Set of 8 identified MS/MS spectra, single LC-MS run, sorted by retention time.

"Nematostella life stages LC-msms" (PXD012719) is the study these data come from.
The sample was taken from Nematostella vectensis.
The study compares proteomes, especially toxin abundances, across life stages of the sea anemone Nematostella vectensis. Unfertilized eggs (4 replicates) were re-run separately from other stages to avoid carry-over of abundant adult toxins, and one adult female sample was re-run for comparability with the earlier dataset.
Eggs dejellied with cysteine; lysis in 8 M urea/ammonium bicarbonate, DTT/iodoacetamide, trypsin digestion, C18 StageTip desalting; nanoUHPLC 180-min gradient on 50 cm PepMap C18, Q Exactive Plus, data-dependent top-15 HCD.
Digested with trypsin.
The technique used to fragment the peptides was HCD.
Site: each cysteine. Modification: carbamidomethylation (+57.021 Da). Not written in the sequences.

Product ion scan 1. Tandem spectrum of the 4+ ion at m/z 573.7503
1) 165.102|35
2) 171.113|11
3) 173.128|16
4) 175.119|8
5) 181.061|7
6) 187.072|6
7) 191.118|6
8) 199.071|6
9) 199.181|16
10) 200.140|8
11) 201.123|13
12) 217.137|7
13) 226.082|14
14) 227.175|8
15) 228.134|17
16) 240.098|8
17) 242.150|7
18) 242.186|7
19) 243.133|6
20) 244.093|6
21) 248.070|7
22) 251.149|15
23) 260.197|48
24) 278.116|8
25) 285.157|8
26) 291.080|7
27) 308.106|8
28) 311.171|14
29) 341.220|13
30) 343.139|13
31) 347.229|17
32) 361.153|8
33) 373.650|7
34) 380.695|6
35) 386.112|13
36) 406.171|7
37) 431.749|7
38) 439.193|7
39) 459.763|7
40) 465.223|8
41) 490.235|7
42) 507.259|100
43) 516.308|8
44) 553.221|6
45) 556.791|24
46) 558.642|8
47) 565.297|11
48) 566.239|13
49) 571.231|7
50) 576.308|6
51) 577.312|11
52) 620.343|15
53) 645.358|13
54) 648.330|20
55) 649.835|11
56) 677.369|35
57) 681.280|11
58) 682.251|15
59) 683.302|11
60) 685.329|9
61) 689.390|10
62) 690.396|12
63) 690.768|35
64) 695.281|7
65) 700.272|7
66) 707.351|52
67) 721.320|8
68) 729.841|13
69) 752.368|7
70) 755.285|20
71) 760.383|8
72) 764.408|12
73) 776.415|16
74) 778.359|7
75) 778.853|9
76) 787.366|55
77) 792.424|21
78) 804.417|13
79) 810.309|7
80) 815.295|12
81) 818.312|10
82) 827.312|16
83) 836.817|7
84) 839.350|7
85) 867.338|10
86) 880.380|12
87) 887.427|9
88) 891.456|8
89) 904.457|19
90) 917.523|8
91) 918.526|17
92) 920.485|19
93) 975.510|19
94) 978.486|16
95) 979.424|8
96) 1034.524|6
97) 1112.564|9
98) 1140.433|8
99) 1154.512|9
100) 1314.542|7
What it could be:
- ENCKGEDMRYDESGICSLK selected as M+1 (confidence 0.99)
Backbone bonds with an ion: 11 of 18
Measured neutral mass: 2290.972 Da (M+1 peak)
Order not fixed by the main ion series: C3-K4, G5-E6, M8-E12, L18-K19
Interpreted peaks: 226.082 b2-H2O; 242.186 y2-H2O; 244.093 b2; 260.197 y2; 347.229 y3; 361.153 internal-ICS; 386.112 b3-H2O; 490.235 y4-NH3; 507.259 y4; 566.239 internal-DMRY; 571.231 b5-H2O; 620.343 y5; 677.369 y6; 683.302 y17^3+; 690.768 b11-H2O^2+; 700.272 b6-H2O; 721.320 y18^3+; 729.841 y12^2+; 755.285 b12-H2O^2+; 764.408 y7; 778.359 y13-H2O^2+; 787.366 y13^2+; 815.295 b7-H2O; 827.312 b14-H2O^2+; 880.380 y15^2+; 1154.512 y10-NH3

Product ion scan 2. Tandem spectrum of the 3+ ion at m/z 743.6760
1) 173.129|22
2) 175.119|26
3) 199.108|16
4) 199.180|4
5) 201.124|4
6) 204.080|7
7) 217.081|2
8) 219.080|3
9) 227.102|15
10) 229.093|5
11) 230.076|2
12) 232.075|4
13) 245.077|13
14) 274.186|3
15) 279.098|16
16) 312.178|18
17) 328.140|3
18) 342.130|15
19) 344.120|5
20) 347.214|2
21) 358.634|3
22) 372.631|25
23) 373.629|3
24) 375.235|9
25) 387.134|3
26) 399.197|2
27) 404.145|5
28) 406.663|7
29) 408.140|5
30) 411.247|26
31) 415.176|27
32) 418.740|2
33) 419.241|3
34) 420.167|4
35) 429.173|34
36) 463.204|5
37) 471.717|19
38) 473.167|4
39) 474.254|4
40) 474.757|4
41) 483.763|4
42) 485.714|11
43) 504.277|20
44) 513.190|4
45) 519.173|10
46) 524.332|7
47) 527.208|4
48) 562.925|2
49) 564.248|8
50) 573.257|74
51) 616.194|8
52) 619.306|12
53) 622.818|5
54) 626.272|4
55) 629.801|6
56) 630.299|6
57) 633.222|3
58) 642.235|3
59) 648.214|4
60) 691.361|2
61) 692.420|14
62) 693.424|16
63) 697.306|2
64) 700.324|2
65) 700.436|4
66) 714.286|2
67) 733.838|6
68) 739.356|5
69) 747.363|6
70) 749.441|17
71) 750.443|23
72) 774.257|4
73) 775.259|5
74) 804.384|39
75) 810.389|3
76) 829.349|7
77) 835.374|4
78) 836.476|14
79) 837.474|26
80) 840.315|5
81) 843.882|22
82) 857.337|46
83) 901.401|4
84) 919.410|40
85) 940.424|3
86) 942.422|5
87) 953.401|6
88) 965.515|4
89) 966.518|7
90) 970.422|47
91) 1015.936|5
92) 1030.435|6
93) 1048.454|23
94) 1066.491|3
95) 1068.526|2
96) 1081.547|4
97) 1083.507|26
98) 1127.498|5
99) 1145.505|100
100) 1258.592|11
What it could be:
- CASCHQLILPEDGQDETVR selected as M+1 (confidence 0.99)
Backbone bonds with an ion: 15 of 18
Measured neutral mass: 2228.006 Da (M+1 peak)
Order not fixed by the main ion series: C1-A2, S3-H5
Interpreted peaks: 173.129 internal-TV-CO; 175.119 y1; 199.108 internal-PE-CO; 201.124 internal-TV; 204.080 a2; 217.081 internal-ED-CO; 227.102 internal-PE; 232.075 b2; 245.077 internal-ED; 274.186 y2; 342.130 internal-PED; 372.631 b6^2+; 375.235 y3; 420.167 b7-H2O^2+; 429.173 b7^2+; 485.714 b8^2+; 504.277 y4; 513.190 internal-SCHQ; 527.208 internal-PEDGQ; 564.248 y10-H2O^2+; 573.257 y10^2+; 616.194 b5; 619.306 y5; 629.801 y11^2+; 630.299 y11^2+ isotope; 642.235 internal-PEDGQD; 747.363 y6; 804.384 y7; 829.349 a7; 840.315 b7-NH3; 857.337 b7; 901.401 y8-H2O; 919.410 y8; 942.422 a8; 953.401 b8-NH3; 970.422 b8; 1030.435 y9-H2O; 1048.454 y9; 1083.507 b9; 1127.498 y10-H2O; 1145.505 y10; 1258.592 y11

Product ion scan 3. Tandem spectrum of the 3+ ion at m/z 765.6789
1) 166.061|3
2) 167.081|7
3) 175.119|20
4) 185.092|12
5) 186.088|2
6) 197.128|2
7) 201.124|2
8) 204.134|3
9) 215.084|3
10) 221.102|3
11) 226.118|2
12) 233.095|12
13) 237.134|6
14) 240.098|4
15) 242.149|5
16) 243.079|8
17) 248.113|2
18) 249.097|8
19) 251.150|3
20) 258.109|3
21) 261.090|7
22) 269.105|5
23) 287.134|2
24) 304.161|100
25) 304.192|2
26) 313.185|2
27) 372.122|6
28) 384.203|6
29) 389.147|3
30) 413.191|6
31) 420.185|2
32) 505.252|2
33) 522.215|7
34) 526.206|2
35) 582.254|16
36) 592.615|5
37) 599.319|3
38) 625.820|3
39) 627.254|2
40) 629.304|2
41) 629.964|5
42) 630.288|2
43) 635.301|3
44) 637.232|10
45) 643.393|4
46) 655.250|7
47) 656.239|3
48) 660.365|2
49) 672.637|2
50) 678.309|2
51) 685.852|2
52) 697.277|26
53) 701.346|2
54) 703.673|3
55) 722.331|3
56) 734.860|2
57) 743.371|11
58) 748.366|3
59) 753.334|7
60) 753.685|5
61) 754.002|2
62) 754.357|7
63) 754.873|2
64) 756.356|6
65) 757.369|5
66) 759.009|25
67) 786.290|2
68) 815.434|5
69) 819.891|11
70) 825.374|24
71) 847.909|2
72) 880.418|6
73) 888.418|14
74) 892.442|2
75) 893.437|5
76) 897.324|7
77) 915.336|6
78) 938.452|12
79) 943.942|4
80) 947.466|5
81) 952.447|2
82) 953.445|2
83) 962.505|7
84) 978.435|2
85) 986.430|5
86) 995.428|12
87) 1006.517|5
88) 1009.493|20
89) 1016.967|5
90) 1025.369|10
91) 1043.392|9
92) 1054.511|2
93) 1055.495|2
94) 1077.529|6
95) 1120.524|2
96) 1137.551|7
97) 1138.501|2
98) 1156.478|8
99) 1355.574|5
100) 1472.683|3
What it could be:
- EMEQHMEQLQALKDYDER selected as M+2 (confidence 0.99)
Backbone bonds with an ion: 15 of 17
Measured neutral mass: 2294.015 Da (M+2 peak)
Order not fixed by the main ion series: E1-M2, Y15-D16
Interpreted peaks: 175.119 y1; 233.095 a2; 240.098 internal-EQ-H2O; 242.149 internal-QL; 243.079 b2-H2O; 258.109 internal-EQ; 261.090 b2; 269.105 internal-HM; 287.134 y2-NH3; 304.161 y2; 313.185 internal-LQA; 372.122 b3-H2O; 389.147 internal-MEQ; 413.191 y6^2+; 505.252 y8^2+; 522.215 internal-KDYD; 526.206 internal-MEQH; 582.254 y4; 625.820 y10^2+; 627.254 a5; 635.301 y15^3+; 637.232 b5-H2O; 655.250 b5; 697.277 y5; 759.009 precursor-H2O^3+; 786.290 b6; 819.891 y13^2+; 825.374 y6; 888.418 y14^2+; 897.324 b7-H2O; 915.336 b7; 938.452 y7; 943.942 y15-NH3^2+; 952.447 y15^2+; 986.430 b16-H2O^2+; 995.428 b16^2+; 1009.493 y8; 1016.967 y16^2+; 1025.369 b8-H2O; 1043.392 b8; 1120.524 y9-NH3; 1137.551 y9; 1156.478 b9; 1355.574 b11

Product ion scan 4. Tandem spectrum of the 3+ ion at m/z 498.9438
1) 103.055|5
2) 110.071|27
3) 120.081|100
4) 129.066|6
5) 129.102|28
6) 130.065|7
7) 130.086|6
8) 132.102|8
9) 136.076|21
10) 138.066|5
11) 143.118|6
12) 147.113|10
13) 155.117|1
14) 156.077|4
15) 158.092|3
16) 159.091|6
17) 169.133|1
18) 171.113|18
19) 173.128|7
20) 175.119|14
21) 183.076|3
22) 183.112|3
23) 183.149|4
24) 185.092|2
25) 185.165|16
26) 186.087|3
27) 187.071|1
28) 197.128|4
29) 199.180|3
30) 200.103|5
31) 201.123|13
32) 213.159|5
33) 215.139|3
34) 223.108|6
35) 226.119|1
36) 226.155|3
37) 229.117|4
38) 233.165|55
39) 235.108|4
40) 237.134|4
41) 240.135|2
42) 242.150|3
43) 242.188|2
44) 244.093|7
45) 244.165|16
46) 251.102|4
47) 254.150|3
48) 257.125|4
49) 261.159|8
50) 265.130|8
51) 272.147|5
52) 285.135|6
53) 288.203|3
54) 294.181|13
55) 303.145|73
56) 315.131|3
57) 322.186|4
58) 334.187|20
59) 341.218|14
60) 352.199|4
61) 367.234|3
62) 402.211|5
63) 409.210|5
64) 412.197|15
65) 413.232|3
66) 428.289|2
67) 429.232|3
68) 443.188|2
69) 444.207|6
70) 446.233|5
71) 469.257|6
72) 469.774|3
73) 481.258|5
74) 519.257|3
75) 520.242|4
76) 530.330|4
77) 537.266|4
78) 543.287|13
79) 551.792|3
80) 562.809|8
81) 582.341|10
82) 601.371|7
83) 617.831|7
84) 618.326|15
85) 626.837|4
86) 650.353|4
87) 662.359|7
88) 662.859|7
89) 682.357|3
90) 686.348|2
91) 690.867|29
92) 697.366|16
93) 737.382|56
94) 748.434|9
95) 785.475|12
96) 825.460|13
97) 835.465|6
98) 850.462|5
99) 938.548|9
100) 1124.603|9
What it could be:
- LGAQGEIKDIFFR selected as M+1 (confidence 0.99)
Backbone bonds with an ion: 11 of 12
Measured neutral mass: 1493.810 Da (M+1 peak)
Order not fixed by the main ion series: G5-E6
Interpreted peaks: 120.081 immonium F; 143.118 a2; 158.092 y1-NH3; 171.113 b2; 175.119 y1; 242.150 b3; 257.125 internal-GAQ; 315.131 internal-QGE; 322.186 y2; 352.199 b4-H2O; 413.232 y6^2+; 469.257 y3; 469.774 y7^2+; 562.809 y9^2+; 582.341 y4; 617.831 y10-H2O^2+; 618.326 y10-NH3^2+; 626.837 y10^2+; 662.359 y11^2+; 662.859 y11^2+ isotope; 682.357 y12-NH3^2+; 690.867 y12^2+; 697.366 y5; 825.460 y6; 938.548 y7; 1124.603 y9

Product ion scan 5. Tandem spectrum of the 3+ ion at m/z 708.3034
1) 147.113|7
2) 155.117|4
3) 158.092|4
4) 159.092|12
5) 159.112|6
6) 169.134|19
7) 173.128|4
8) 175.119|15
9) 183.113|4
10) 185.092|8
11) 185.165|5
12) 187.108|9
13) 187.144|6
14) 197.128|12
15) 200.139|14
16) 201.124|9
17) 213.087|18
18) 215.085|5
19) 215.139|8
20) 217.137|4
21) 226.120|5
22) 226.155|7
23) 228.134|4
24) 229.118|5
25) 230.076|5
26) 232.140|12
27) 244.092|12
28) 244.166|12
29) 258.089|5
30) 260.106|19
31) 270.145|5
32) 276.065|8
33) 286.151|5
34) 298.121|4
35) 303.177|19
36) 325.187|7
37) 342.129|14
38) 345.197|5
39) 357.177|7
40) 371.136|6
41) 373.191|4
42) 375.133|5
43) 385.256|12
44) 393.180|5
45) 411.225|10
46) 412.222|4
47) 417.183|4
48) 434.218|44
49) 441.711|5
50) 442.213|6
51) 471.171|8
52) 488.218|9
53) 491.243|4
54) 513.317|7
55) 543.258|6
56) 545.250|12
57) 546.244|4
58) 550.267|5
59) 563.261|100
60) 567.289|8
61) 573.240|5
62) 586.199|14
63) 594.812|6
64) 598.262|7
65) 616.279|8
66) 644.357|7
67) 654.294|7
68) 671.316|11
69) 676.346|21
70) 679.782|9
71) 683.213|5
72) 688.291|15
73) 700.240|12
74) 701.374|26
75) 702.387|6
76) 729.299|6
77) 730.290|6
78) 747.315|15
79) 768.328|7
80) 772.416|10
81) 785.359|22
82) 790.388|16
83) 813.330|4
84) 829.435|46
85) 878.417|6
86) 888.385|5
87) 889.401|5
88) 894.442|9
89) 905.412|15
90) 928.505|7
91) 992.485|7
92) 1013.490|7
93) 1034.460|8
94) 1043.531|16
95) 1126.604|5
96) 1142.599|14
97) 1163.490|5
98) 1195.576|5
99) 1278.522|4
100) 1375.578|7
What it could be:
- AGMLDQMPDEEDNIEMAGR selected as M+1 (confidence 0.99)
Backbone bonds with an ion: 16 of 18
Measured neutral mass: 2121.888 Da (M+1 peak)
Order not fixed by the main ion series: A1-M3
Interpreted peaks: 158.092 y1-NH3; 175.119 y1; 232.140 y2; 260.106 b3; 286.151 y3-NH3; 303.177 y3; 342.129 internal-PDE; 345.197 a4; 357.177 internal-LDQ; 373.191 b4; 375.133 internal-DQM; 417.183 internal-GMLD; 434.218 y4; 471.171 internal-PDEE; 488.218 b5; 545.250 y5-H2O; 563.261 y5; 573.240 y10-H2O^2+; 586.199 internal-PDEED; 598.262 b6-H2O; 616.279 b6; 676.346 y6; 679.782 y12-NH3^2+; 688.291 y12^2+; 700.240 internal-PDEEDN; 729.299 b7-H2O; 730.290 b7-NH3; 747.315 b7; 790.388 y7; 888.385 y8-NH3; 905.412 y8; 1034.460 y9; 1163.490 y10; 1278.522 y11; 1375.578 y12

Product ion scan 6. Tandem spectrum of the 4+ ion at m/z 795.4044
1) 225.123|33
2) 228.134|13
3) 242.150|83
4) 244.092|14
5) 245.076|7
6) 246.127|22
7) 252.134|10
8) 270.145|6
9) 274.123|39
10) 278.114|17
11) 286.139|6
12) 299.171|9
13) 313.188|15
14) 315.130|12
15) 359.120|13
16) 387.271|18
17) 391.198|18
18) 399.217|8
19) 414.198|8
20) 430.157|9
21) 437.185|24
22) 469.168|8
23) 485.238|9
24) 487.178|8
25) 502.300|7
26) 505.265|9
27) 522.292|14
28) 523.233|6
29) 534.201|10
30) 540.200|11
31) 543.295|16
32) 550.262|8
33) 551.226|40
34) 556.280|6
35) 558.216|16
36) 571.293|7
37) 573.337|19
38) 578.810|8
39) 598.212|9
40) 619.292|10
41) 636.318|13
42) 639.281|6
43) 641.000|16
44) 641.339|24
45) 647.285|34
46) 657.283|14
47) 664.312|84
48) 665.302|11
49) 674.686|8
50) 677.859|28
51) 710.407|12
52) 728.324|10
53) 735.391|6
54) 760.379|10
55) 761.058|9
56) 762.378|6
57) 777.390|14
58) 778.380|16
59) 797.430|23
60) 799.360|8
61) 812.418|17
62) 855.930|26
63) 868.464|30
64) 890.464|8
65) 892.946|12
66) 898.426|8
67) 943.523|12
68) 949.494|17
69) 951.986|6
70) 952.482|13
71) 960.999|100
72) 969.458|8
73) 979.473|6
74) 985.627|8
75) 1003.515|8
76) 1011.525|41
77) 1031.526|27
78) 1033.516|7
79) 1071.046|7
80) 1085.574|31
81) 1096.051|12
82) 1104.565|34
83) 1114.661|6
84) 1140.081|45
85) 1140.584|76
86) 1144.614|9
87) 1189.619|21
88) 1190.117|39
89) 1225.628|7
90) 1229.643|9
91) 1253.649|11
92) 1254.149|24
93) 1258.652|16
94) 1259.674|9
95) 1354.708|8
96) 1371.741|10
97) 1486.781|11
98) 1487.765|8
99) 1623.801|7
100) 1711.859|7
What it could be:
- LQAGDDAGAVAWTPISHDLNLYASHADIVR selected as M+2 (confidence 0.99)
Backbone bonds with an ion: 22 of 29
Measured neutral mass: 3177.588 Da (M+2 peak)
Order not fixed by the main ion series: L1-Q2, G4-D5, D6-A7, P14-I15, S24-H25, I28-R30
Interpreted peaks: 225.123 b2-NH3; 228.134 internal-LN; 242.150 b2; 244.092 internal-AGD; 299.171 internal-AGAV; 313.188 b3; 315.130 internal-DAGA; 359.120 internal-AGDD; 387.271 y3; 391.198 internal-NLY; 399.217 y7^2+; 485.238 b5; 502.300 y4; 550.262 internal-PISHD; 573.337 y5; 641.000 y17^3+; 641.339 y17^3+ isotope; 674.686 y18^3+; 677.859 y12-NH3^2+; 728.324 b8; 797.430 y7; 799.360 b9; 812.418 y14^2+; 855.930 y15^2+; 868.464 y8; 898.426 b10; 951.986 y17-H2O^2+; 952.482 y17-NH3^2+; 960.999 y17^2+; 969.458 b11; 1011.525 y18^2+; 1031.526 y9; 1096.051 y19-NH3^2+; 1104.565 y19^2+; 1140.081 y20^2+; 1140.584 y20^2+ isotope; 1144.614 y10; 1189.619 y21^2+; 1190.117 y21^2+ isotope; 1253.649 y23^2+; 1254.149 y23^2+ isotope; 1258.652 y11; 1354.708 y12-NH3; 1371.741 y12; 1486.781 y13

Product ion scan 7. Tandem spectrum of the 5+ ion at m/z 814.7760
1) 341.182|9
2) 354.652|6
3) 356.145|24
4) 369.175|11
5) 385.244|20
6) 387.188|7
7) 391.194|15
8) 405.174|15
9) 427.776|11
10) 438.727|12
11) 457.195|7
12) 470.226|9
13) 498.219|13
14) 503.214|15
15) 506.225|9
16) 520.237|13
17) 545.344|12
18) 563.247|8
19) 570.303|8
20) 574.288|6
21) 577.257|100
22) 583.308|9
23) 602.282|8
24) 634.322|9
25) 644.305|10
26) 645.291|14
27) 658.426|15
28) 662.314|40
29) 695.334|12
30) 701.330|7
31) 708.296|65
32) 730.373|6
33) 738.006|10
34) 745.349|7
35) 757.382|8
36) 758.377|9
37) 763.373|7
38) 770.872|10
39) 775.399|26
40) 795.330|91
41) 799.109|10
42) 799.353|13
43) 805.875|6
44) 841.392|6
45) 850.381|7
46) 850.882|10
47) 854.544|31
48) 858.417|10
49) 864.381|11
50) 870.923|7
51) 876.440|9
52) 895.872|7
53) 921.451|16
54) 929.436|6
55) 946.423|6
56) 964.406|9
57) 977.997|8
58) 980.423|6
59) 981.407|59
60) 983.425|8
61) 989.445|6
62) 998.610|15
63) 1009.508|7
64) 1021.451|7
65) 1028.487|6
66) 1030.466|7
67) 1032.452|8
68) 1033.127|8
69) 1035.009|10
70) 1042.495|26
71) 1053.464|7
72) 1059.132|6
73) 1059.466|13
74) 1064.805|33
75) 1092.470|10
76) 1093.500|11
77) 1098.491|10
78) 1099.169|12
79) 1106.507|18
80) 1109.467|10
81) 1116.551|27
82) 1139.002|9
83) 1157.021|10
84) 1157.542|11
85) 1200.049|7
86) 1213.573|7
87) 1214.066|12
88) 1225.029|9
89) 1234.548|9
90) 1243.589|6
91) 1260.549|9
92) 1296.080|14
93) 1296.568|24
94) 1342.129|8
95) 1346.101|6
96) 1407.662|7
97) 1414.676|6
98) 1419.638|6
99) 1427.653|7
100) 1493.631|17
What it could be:
- FQETGVITPEEFVAAGDHLVHHCPTWQWSMGEESR selected as M+2 (confidence 0.99)
Backbone bonds with an ion: 23 of 34
Measured neutral mass: 4068.844 Da (M+2 peak)
Order not fixed by the main ion series: F1-E3, F12-V13, G16-D17, H18-V20, H22-C23, P24-W26, E33-R35
Interpreted peaks: 354.652 y6^2+; 356.145 internal-PEE; 387.188 internal-ETGV; 391.194 y3; 405.174 b3; 457.195 internal-TPEE; 503.214 y4-NH3; 506.225 b4; 520.237 y4; 563.247 b5; 577.257 y5; 602.282 internal-PEEFV; 634.322 a6; 644.305 b6-H2O; 645.291 b6-NH3; 662.314 b6; 708.296 y6; 757.382 b7-H2O; 758.377 b7-NH3; 775.399 b7; 795.330 y7; 864.381 y22^3+; 876.440 b8; 895.872 y14^2+; 946.423 y24^3+; 964.406 y15^2+; 981.407 y8; 989.445 y25^3+; 1032.452 y26^3+; 1064.805 y27^3+; 1098.491 y28^3+; 1109.467 y9; 1139.002 y18^2+; 1213.573 b11-H2O; 1225.029 y20^2+; 1260.549 y21^2+; 1296.080 y22^2+; 1493.631 y12

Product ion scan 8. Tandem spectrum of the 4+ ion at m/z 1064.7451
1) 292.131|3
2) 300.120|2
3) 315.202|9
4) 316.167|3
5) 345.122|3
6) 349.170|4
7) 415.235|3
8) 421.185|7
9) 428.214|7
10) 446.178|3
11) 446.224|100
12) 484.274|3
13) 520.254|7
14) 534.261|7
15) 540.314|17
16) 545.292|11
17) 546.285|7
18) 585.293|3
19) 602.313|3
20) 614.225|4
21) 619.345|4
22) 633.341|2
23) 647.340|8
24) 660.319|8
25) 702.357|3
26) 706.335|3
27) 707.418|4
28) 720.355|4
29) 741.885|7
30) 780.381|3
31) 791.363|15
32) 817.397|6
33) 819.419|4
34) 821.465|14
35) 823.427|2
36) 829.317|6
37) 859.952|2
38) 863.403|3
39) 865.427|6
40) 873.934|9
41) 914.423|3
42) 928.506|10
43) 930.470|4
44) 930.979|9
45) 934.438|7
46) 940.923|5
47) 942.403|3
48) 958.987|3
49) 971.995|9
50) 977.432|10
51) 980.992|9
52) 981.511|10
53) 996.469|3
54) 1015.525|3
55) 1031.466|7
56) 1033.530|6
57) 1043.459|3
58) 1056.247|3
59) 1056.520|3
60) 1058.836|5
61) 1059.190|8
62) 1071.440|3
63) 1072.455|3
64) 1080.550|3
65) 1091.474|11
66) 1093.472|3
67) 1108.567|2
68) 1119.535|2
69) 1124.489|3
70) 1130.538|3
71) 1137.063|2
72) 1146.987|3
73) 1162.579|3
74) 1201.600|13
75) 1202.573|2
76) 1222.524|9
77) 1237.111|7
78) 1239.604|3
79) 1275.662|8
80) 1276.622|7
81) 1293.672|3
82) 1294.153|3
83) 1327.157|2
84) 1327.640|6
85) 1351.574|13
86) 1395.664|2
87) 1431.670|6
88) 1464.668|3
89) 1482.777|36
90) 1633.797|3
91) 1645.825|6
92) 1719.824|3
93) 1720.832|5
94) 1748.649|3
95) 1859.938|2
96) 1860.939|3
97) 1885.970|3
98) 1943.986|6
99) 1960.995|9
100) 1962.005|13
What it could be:
- VRGPSPLNPDEIQDDLLTPCSPGDSGAIEMNWMDVPSDK selected as M+3 (confidence 0.99)
Backbone bonds with an ion: 21 of 38
Measured neutral mass: 4254.951 Da (M+3 peak)
Order not fixed by the main ion series: V1-L7, P9-D10, P19-P22, G23-A27, S37-K39
Interpreted peaks: 300.120 internal-PSD; 345.122 internal-PCS; 349.170 y3; 428.214 y4-H2O; 446.224 y4; 545.292 y5; 614.225 internal-PCSPGD; 660.319 y6; 702.357 b13^2+; 707.418 b7; 791.363 y7; 817.397 b15^2+; 821.465 b8; 865.427 b16-NH3^2+; 873.934 b16^2+; 930.470 b17^2+; 930.979 b17^2+ isotope; 971.995 b18-H2O^2+; 977.432 y8; 980.992 b18^2+; 1015.525 b10-H2O; 1033.530 b10; 1091.474 y9; 1146.987 y21^2+; 1162.579 b11; 1201.600 b22^2+; 1222.524 y10; 1275.662 b12; 1351.574 y11; 1464.668 y12; 1633.797 b15; 1859.938 b17; 1860.939 b17 isotope; 1943.986 b18-NH3; 1960.995 b18; 1962.005 b18 isotope